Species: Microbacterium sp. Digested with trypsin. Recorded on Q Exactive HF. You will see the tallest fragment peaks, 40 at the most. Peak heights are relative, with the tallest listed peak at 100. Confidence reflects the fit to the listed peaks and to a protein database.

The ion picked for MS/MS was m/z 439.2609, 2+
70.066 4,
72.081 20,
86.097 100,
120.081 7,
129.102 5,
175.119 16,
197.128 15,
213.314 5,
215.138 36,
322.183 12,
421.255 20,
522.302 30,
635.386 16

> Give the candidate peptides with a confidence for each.
EIITVFR (probable, 95%)

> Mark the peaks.
mz,ion
175.12,y(1)
322.18,y(2)
421.26,y(3)
522.30,y(4)
635.39,y(5)
215.14,a(2)
72.08,Imm-V
86.10,Imm-L/I
120.08,Imm-F

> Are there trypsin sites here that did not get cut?
Count: 0.